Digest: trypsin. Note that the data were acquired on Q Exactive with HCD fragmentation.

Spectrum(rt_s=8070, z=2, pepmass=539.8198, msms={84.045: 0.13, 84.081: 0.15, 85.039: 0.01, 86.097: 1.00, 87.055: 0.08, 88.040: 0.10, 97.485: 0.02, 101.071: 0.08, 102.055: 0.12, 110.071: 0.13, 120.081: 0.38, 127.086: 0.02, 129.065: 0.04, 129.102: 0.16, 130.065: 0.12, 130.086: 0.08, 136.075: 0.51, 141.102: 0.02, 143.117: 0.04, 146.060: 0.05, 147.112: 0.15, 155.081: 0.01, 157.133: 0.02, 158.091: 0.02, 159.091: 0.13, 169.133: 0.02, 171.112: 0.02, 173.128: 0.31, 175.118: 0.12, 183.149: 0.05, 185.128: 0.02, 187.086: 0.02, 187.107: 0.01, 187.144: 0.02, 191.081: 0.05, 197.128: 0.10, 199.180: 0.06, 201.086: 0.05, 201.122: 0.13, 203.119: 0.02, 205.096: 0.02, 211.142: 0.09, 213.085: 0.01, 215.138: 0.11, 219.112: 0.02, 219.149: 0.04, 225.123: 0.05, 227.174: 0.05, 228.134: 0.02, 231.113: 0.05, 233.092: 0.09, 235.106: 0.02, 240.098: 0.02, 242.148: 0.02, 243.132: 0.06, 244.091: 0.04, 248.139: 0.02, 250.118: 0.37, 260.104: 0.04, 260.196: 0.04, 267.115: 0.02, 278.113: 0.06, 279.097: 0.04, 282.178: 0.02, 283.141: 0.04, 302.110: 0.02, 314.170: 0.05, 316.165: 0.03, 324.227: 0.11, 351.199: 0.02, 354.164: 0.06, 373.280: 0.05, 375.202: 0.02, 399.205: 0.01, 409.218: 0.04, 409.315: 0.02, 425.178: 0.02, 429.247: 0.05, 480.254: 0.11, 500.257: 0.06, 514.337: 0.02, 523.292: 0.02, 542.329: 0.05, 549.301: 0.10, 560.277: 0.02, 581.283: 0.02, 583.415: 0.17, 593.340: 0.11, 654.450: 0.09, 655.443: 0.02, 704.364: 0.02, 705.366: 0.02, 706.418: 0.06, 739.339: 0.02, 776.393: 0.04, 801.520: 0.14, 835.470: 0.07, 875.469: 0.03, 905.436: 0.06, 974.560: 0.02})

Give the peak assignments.
84.081 [K-NH3 immonium], 86.097 [L/I immonium], 87.055 [a1], 120.081 [F immonium], 129.102 [y1-H2O], 130.086 [y1-NH3], 136.075 [Y immonium], 147.112 [y1], 183.149 [internal PL-CO], 199.180 [internal LL-CO], 211.142 [internal PL], 219.112 [internal FA], 227.174 [internal LL], 250.118 [a2], 260.104 [b2-H2O], 260.196 [y2], 278.113 [b2], 282.178 [internal APL], 316.165 [internal FAP], 324.227 [internal PLL], 373.280 [y3], 425.178 [b3], 429.247 [internal FAPL], 583.415 [y5], 654.450 [y6], 801.520 [y7]

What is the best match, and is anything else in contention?
NYFAPLLLK
Estimated probability: 99%

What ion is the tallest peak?
The m/z 86.097 peak is L/I immonium, meaning the immonium ion of leucine or isoleucine.

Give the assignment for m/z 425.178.
m/z 425.178 = b3; the first 3 residues (NYF), charge 1+.

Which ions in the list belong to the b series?
b2 and b3.